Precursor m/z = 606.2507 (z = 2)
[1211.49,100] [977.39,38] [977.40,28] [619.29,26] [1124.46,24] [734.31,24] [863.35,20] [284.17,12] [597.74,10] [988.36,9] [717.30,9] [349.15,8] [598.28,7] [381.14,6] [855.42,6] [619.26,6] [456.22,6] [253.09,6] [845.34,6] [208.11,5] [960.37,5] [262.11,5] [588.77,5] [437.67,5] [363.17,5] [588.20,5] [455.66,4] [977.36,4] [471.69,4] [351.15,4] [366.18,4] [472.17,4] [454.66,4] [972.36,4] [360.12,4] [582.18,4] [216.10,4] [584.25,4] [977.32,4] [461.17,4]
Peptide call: SFNEDYGDHK
Match probability: 0.99
Calculated monoisotopic mass: 1210.4891 Da; Share of listed intensity explained: 62%; Bond coverage: 7 of 9; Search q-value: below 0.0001; Source protein: Poly(A) polymerase (PAP1, P29468); Position in protein: 494-503; Residues whose order the peaks leave open: G7-D8, H9-K10
Annotation:
mz,ion
284.17,y2+
456.22,y4+
619.29,y5+
734.31,y6+
863.35,y7+
977.40,y8+
1124.46,y9+
349.15,b3+
845.34,y7-H2O+
960.37,y8-NH3+
461.17,b4-NH3+
597.74,p-NH3++
1211.49,p+

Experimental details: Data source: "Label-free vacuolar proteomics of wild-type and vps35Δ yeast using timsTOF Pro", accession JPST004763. organism=Saccharomyces cerevisiae. Recorded for this sample: strain: BY4741; material: isolated vacuoles; genotype: vps35 deletion; time: stationary phase. The digestion used trypsin. What were the spectra measured on? timsTOF Pro.